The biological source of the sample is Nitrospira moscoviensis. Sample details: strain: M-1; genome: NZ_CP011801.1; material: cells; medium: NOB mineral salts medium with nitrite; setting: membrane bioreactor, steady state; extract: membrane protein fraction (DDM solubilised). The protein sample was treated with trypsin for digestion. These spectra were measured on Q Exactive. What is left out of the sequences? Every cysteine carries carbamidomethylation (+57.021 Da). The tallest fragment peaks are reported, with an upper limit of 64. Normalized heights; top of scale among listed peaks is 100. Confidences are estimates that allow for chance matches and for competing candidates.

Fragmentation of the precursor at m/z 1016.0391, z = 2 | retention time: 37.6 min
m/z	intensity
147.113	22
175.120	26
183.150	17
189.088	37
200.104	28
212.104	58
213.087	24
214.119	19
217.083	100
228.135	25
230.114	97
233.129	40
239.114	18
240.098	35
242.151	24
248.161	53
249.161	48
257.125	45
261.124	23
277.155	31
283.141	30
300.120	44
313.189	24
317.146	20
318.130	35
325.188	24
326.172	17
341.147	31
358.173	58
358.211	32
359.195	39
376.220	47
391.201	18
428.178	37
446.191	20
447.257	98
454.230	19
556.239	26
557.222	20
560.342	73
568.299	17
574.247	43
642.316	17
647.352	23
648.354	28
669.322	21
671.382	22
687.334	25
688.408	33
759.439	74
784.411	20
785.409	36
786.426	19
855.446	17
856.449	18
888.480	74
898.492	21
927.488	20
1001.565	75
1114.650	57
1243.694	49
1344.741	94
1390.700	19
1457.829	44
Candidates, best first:
1. SETQQLTELLEAQLAQTK: confident
Formula: C86H147N23O33; Mass error: +5.2 ppm; Bond coverage: 16 of 17; Protein: Lipoprotein (NITMOv2_3711, A0A0K2GGL1)
Fragment ions:
217.083  b2
447.257  y4
230.114  int TQ
1344.741  y12
1001.565  y9
759.439  y7
888.480  y8
560.342  y5
358.173  int TQQ
212.104  int TQ-18
1114.650  y10
248.161  y2
1243.694  y11
376.220  y3
257.125  int QQ
300.120  b3-18
1457.829  y13
574.247  b5
359.195  y3-17
189.088  a2
428.178  b4-18
318.130  b3
688.408  y6
358.211  y3-18
200.104  int AQ
556.239  b5-18
687.334  b6
313.189  int AQL
242.151  int QL
147.113  y1
669.322  b6-18
446.191  b4
557.222  b5-17